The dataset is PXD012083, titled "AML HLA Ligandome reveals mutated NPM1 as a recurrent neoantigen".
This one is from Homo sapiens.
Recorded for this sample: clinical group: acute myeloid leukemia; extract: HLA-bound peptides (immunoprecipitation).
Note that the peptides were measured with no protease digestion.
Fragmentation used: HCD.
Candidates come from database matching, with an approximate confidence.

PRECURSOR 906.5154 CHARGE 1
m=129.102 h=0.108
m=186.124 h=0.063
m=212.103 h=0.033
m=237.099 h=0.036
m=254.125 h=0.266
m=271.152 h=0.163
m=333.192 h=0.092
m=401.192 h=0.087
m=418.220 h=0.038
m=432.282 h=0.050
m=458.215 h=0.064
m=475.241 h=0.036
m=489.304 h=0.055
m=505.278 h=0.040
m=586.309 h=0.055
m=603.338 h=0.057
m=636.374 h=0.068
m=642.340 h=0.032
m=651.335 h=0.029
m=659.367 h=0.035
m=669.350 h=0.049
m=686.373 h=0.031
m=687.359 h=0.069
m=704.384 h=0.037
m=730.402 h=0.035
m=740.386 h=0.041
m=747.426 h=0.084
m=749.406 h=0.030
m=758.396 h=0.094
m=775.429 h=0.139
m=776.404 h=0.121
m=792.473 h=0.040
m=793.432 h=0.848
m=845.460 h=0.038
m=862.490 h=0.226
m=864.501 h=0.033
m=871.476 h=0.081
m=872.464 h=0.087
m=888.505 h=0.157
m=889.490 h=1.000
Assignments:
ion	m/z
y4	432.282
y5	489.304
y6	636.374
y7	792.473
b2	271.152
b3	418.220
b4	475.241
b5	603.338
b6	704.384
b7	775.429
b4-NH3	458.215
b5-NH3	586.309
b6-H2O	686.373
b6-NH3	687.359
b7-NH3	758.396
a7	747.426
precursor-H2O	888.505
precursor-NH3	889.490
int GK	186.124
int FGK	333.192
Sequence: NRFGKTAL
Probability: 0.99
Mods: none
Elemental formula: C40H67N13O11
Matched intensity: 51%
Bonds covered: 7 of 7
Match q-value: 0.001
From protein: Cyclin-dependent kinase 4 inhibitor D (CDKN2D, P55273)
Protein positions: 39-46
Species: Homo sapiens
Precursor neutral mass: 905.508 Da
Order taken from the database: none